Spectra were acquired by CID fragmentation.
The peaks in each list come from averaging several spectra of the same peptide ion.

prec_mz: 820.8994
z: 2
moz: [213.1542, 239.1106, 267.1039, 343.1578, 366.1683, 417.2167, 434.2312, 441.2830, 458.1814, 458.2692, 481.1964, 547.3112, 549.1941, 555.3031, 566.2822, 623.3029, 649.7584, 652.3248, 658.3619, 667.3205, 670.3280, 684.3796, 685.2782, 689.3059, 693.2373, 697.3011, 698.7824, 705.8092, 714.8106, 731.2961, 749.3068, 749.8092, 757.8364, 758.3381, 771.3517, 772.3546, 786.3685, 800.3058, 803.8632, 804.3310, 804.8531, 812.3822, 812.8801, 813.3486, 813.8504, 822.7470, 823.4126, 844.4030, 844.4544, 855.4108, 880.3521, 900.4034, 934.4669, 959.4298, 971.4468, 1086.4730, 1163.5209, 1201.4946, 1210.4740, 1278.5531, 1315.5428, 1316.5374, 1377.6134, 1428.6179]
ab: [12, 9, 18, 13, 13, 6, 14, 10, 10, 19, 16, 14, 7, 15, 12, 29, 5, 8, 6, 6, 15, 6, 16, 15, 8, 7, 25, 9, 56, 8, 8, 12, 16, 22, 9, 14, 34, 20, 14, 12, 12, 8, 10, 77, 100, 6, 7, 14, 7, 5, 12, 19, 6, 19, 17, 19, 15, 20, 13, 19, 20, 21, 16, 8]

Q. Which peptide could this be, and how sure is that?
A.
1. VLLNDDANYGYNAAK	0.99

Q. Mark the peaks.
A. {"566.2822": "y5+", "623.3029": "y6+", "786.3685": "y7+", "900.4034": "y8+", "971.4468": "y9+", "1086.4730": "y10+", "1201.4946": "y11+", "1315.5428": "y12+", "1428.6179": "y13+", "714.8106": "y13++", "771.3517": "y14++", "213.1542": "b2+", "555.3031": "b5+", "670.3280": "b6+", "855.4108": "b8+", "649.7584": "y12-NH3++", "705.8092": "y13-H2O++", "652.3248": "b6-H2O+", "812.3822": "prec-NH3++", "343.1578": "internal LND", "458.1814": "internal LNDD", "812.8801": "prec-NH3++ isotope", "1316.5374": "y12+ isotope"}